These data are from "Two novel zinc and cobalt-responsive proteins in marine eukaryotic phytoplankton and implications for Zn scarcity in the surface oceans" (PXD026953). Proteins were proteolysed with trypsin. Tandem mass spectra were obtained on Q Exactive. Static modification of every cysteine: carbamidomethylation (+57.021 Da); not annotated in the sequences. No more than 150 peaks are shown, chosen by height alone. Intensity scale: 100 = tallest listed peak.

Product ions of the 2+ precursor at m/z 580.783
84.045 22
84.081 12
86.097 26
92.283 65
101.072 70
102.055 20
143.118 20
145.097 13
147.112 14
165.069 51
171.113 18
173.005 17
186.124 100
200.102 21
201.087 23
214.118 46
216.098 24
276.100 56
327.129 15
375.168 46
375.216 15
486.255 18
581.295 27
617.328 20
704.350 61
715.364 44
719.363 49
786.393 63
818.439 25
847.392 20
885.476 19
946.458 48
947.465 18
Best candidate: M[Oxidation]QVAPDQEVK
Reliability: 99%
Molecular formula: C48H81N13O18S | Bonds covered: 5 of 9 | From protein: Glutamine--fructose-6-phosphate aminotransferase [isomerizing] (THAPSDRAFT_39696, B8BVN5) | Order taken from the database: M1-Q2, P5-Q7, E8-V9
Labelled peaks:
147.11: y(1)
375.22: y(3)
715.36: y(6)
786.39: y(7)
885.48: y(8)
276.10: b(2)
375.17: b(3)
486.26: y(4)-NH3
84.05: imm(E-H2O)
84.08: imm(K-NH3)
101.07: imm(Q)
102.06: imm(E)